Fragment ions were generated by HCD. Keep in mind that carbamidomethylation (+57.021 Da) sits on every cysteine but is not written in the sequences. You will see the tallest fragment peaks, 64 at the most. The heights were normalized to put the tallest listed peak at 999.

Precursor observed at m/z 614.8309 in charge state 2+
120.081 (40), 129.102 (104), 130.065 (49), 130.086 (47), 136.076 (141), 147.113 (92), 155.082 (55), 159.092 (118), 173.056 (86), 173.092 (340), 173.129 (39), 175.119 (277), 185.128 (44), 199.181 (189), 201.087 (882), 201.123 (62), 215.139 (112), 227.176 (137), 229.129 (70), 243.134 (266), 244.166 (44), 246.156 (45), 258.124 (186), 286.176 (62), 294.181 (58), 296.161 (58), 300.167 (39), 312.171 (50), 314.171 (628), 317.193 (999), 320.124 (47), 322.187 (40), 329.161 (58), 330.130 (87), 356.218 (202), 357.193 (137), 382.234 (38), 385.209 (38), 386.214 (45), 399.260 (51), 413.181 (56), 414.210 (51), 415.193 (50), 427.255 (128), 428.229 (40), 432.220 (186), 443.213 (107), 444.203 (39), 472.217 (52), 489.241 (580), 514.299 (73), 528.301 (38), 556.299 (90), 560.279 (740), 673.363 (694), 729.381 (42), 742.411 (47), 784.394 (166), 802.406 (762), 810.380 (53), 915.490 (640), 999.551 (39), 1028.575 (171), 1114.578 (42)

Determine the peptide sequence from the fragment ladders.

Neutral precursor mass: 1227.647 Da, from m/z 614.8309 at charge 2+.

y series (read from the C-terminus; start 19.018, water plus a proton):
y1 175.119: +156.101 = R
y2 246.156: +71.037 = A
y3 317.193: +71.037 = A
y4 432.220: +115.027 = a mass that would fit D
y5 489.241: +57.021 = G
y6 560.279: +71.038 = A
y7 673.363: +113.084 = L/I
y8 802.406: +129.043 = E
y9 915.490: +113.084 = L/I
y10 1028.575: +113.085 = L/I
Subtracting the last y ion from MH+: 200.08 = possibly A + E (order not shown)

b series read N-terminus first; origin at a proton (1.007):
b2 201.087: +200.080 = possibly A + E (order not shown)
b3 314.171: +113.084 = L/I
b4 427.255: +113.084 = L/I
b5 556.299: +129.044 = E

Sequence with mass gaps: <200.080>LLELAG<115.027>AAR. Read L as L or I.

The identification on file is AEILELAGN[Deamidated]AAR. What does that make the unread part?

200.080 = AE (calculated 200.080)
115.027 = N[Deamidated] (calculated 115.027)
The peptide's calculated mass is 1227.646 Da.

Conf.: near certain, 99%
Annotated peaks:
ion	m/z
y3	317.193
b2	201.087
y8	802.406
y6	560.279
y7	673.363
y9	915.490
b3	314.171
y5	489.241
a2	173.092
y1	175.119
EI internal	243.134
EIL internal	356.218
IL-CO internal	199.181
y4	432.220
y10	1028.575
y8-H2O	784.394
IL internal	227.176
b4	427.255
EI-CO internal	215.139
b5	556.299
GN[Deamidated] internal	173.056
y2-NH3	229.129
a3	286.176
b3-H2O	296.161
y5-NH3	472.217
y4-H2O	414.210
a4	399.260
y4-NH3	415.193
y2	246.156
LA internal	185.128
y3-NH3	300.167
a5	528.301